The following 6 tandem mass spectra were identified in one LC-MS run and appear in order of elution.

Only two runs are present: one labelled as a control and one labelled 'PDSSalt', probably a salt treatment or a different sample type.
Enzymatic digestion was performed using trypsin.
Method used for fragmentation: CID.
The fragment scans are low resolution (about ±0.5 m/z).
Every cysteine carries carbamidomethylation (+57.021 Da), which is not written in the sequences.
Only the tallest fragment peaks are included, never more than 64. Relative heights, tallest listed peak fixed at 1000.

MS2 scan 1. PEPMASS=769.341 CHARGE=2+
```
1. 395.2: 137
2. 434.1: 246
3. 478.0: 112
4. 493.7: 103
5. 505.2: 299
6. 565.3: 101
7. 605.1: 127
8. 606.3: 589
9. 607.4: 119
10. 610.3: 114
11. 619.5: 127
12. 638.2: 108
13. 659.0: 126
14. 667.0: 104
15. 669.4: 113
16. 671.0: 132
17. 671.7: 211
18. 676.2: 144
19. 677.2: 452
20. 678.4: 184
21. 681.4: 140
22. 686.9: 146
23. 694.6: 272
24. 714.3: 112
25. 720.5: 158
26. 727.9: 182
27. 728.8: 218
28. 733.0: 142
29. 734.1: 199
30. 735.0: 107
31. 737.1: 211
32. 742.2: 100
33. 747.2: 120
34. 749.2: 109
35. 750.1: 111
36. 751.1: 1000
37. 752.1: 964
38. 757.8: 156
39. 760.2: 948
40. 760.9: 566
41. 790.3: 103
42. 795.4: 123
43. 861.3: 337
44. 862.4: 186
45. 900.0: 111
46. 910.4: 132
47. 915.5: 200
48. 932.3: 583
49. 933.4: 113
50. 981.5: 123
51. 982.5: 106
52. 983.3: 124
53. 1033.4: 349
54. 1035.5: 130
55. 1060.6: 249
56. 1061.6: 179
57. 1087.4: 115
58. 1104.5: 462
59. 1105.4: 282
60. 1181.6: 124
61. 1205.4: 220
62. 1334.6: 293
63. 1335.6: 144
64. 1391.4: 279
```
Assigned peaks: 434.1: y4 | 505.2: y5 | 606.3: y6 | 607.4: y6 13C | 676.2: b6 | 677.2: y7 | 678.4: y7 13C | 760.2: precursor-18^2+ | 790.3: b7 | 861.3: b8 | 932.3: b9 | 933.4: b9 13C | 1033.4: b10 | 1087.4: b11-17 or y11-18 | 1104.5: b11 | 1105.4: y11 | 1205.4: b12 | 1334.6: b13 | 1335.6: b13 13C | 1391.4: b14
Best match: IFGDQDNAATATEGQ (99%)
Elemental formula: C63H96N18O27; Calculated monoisotopic mass: 1536.6692 Da; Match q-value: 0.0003; Neutral mass: 1536.667 Da; Residues the ladder does not order: I1-D4, Q5-D6

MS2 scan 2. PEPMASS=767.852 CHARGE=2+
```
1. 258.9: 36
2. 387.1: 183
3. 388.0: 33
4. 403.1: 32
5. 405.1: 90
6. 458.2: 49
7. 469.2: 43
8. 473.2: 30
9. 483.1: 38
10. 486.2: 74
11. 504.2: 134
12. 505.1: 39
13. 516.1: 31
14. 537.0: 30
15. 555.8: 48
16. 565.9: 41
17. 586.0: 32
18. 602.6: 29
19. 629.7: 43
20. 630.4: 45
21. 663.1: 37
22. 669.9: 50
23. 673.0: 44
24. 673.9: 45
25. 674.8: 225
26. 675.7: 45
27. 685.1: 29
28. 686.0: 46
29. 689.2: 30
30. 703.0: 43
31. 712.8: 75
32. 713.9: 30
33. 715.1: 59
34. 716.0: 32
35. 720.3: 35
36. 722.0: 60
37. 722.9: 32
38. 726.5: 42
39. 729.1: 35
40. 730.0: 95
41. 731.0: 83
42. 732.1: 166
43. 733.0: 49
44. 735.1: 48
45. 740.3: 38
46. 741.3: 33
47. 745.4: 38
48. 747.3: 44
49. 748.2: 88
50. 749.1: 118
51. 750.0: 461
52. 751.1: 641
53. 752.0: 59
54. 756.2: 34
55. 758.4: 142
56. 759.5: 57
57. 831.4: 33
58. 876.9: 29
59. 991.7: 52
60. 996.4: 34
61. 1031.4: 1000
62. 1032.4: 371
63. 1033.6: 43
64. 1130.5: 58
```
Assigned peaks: 387.1: b3-18 | 405.1: b3 | 473.2: y5 | 486.2: b4-18 | 504.2: b4 | 505.1: b4 13C | 629.7: y12^2+ | 748.2: y7 | 1031.4: y10 | 1032.4: y10 13C | 1130.5: y11
Best match: EFQVPEGCDAGGIR (99%)
Elemental formula: C64H99N19O23S; Calculated monoisotopic mass: 1533.6882 Da; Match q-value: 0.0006; Neutral mass: 1533.689 Da; Residues the ladder does not order: E1-F2, P5-G7, C8-D9, A10-R14

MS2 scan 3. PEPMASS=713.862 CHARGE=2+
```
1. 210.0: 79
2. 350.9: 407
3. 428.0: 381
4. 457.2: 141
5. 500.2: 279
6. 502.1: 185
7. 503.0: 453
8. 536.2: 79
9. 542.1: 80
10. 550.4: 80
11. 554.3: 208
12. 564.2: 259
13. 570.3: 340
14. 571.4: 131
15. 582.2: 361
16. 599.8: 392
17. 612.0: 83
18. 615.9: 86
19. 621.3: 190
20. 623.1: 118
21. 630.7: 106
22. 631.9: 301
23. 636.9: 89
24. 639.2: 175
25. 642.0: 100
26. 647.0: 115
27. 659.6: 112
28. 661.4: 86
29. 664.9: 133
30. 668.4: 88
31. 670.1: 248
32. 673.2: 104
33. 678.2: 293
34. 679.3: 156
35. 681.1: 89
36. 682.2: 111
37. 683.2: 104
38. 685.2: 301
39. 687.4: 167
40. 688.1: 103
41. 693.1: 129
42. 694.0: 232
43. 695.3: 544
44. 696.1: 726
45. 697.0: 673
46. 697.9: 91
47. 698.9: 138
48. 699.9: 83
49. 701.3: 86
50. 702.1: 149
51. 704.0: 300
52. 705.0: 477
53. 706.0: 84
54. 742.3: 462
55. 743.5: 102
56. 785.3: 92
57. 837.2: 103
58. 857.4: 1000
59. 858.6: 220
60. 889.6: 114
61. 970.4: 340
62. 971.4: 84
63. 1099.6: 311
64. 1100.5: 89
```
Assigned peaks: 457.2: b4 | 550.4: y9^2+ | 570.3: b5 | 571.4: b5 13C | 599.8: y10^2+ | 685.2: b6 | 705.0: precursor-18^2+ | 742.3: y6 | 743.5: y6 13C | 857.4: y7 | 970.4: y8 | 971.4: y8 13C | 1099.6: y9 | 1100.5: y9 13C
Best match: DLVEIDPINNER (90%)
Elemental formula: C60H99N17O23; Calculated monoisotopic mass: 1425.7100 Da; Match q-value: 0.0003; Neutral mass: 1425.709 Da; Residues the ladder does not order: D1-L2, P7-R12

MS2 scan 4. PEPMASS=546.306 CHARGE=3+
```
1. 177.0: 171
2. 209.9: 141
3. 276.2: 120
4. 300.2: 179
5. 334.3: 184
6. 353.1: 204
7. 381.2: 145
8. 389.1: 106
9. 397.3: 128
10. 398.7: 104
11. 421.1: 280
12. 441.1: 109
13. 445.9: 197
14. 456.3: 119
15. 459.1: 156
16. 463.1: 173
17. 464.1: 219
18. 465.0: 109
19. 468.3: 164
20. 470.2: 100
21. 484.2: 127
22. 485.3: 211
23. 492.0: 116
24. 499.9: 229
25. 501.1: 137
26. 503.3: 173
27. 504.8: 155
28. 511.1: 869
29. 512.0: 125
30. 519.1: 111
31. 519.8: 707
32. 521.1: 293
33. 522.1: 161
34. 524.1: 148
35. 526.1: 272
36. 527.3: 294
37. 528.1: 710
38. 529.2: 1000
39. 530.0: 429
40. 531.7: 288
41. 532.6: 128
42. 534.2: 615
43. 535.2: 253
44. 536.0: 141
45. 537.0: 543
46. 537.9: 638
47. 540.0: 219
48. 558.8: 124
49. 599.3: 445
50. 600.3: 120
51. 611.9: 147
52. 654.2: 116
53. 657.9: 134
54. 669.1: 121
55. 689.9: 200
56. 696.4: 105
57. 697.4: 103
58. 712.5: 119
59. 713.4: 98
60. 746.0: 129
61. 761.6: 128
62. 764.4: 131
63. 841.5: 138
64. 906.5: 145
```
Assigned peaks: 389.1: y3 | 398.7: b7^2+ | 485.3: y8^2+ or y4-17 | 503.3: b5-18 | 519.8: b9^2+ | 558.8: y9^2+ | 599.3: y5 | 600.3: y5 13C | 712.5: y6 | 746.0: b13^2+ | 841.5: y7
Best match: HLAAQFQEIPLELK (99%)
Elemental formula: C76H121N19O21; Calculated monoisotopic mass: 1635.8984 Da; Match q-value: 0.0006; Neutral mass: 1635.896 Da; Residues the ladder does not order: H1-Q5, F6-Q7, P10-L11, E12-L13

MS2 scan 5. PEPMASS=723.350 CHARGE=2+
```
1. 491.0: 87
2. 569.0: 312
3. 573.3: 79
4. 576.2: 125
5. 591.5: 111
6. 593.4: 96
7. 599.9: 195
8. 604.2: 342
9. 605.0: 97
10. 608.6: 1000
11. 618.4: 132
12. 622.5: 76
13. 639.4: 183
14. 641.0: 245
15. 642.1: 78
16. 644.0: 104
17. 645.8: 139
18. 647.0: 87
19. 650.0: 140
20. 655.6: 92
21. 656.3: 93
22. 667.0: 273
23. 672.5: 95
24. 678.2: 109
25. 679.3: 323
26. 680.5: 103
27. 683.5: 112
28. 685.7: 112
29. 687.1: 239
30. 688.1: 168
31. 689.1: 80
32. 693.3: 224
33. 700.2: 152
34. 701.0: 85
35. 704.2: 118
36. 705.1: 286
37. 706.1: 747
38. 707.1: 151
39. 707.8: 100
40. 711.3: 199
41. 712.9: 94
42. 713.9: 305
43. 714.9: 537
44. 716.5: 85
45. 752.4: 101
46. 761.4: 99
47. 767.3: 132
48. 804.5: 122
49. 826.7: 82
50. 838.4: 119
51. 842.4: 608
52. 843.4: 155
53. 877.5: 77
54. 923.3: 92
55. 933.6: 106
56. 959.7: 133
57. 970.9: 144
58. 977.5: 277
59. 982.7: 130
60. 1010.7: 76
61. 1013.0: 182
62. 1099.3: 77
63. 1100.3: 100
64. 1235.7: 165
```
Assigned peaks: 491.0: b4 | 576.2: a5 | 604.2: b5 | 608.6: y10^2+ or y5 | 679.3: y6 | 680.5: y6 13C | 713.9: precursor-18^2+ | 767.3: b6 | 838.4: b7 | 842.4: y7 | 843.4: y7 13C | 1099.3: b9
Best match: DDPYIYAFNSLK (90%)
Elemental formula: C68H96N14O21; Calculated monoisotopic mass: 1444.6874 Da; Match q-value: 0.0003; Neutral mass: 1444.685 Da; Residues the ladder does not order: D1-Y4, F8-N9, S10-K12

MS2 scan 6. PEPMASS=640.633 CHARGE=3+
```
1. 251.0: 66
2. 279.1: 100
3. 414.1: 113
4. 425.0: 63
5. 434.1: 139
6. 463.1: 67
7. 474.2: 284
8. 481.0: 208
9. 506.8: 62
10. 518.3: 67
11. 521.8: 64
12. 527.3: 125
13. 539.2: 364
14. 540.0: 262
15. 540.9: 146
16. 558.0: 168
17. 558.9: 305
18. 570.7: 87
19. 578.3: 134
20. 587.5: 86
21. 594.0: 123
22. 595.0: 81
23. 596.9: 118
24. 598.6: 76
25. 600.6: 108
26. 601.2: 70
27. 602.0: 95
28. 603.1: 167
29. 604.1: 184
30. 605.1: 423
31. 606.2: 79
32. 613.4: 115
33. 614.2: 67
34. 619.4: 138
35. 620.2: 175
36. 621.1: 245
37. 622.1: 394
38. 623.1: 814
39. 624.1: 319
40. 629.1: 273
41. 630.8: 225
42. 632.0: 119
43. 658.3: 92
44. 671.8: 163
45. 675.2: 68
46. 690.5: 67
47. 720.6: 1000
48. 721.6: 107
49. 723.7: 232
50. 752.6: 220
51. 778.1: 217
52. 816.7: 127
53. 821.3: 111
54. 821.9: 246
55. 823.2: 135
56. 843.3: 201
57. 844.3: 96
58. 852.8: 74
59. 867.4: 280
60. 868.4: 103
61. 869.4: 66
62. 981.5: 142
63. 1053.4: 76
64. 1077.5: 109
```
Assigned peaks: 251.0: a2 | 279.1: b2 | 434.1: y7^2+ | 463.1: b4-18 | 474.2: y4 | 481.0: b4 | 518.3: b10-18^2+ | 527.3: b10^2+ | 539.2: y9^2+ | 578.3: b5 | 600.6: b11^2+ | 605.1: y5 | 606.2: y5 13C | 623.1: y11^2+ | 658.3: b12^2+ | 671.8: y12^2+ | 675.2: b6 | 720.6: y13^2+ | 723.7: b13^2+ | 752.6: b14^2+ | 778.1: y14^2+ | 816.7: b15^2+ | 821.3: y15^2+ | 843.3: b8 | 844.3: b8 13C | 867.4: y7 | 868.4: y7 13C | 1053.4: b10 | 1077.5: y9
Best match: DYSDPPPAPLFDMGELR (99%)
Elemental formula: C86H126N20O28S; Calculated monoisotopic mass: 1918.8771 Da; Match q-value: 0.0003; Neutral mass: 1918.877 Da; Residues the ladder does not order: D1-Y2, P7-A8, P9-L10, L16-R17